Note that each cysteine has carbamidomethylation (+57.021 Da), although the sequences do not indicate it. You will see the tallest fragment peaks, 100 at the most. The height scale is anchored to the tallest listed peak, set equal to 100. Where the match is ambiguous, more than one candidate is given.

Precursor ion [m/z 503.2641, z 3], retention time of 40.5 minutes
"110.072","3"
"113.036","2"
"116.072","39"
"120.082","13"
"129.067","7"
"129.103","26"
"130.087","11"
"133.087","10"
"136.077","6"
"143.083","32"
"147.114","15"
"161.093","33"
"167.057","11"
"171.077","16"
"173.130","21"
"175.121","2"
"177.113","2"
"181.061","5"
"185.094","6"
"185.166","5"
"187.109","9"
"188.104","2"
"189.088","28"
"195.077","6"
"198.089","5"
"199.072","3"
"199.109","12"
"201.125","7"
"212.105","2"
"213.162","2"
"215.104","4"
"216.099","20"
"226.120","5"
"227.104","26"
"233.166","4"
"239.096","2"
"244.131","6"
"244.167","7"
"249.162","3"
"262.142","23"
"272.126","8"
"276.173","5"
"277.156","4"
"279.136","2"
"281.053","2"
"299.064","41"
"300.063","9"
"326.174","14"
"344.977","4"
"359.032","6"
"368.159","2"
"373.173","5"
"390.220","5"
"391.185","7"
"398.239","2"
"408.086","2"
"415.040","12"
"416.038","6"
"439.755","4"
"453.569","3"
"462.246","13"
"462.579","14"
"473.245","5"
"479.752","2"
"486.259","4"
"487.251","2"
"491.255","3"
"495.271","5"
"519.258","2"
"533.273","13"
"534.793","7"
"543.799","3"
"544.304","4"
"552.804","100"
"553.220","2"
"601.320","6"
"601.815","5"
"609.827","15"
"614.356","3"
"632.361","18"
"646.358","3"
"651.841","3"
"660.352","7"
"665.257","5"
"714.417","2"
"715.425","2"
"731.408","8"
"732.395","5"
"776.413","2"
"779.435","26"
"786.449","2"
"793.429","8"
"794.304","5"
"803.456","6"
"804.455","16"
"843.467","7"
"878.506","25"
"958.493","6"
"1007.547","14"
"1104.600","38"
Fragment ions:
120.082,immonium F
129.103,y_1-H2O
130.087,y_1-NH3
147.114,y_1
161.093,a_2
171.077,b_2-H2O
188.104,int(TN-CO)
189.088,b_2
198.089,int(TN-H2O)
199.109,int(PE-CO)
212.105,int(NP)
216.099,int(TN)
227.104,int(PE)
244.131,y_2-H2O
262.142,y_2
272.126,b_3-H2O
276.173,int(FK)
326.174,int(PEV)
373.173,y_3-H2O
390.220,y_6(2+)
391.185,y_3
439.755,y_7(2+)
473.245,int(PEVF)
486.259,y_4-H2O
495.271,y_8-H2O(2+)
543.799,y_9-H2O(2+)
552.804,y_9(2+)
609.827,y_10(2+)
614.356,y_5-H2O
632.361,y_5
651.841,y_11-NH3(2+)
660.352,y_11(2+)
779.435,y_6
878.506,y_7
1007.547,y_8
1104.600,y_9
Best match: STTNPEVFKLEDK, probability 0.99
Precursor error: +9.2 ppm
Bonds covered: 10 of 12
Organism: Homo sapiens

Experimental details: Organism of origin: Homo sapiens. These are HCD spectra.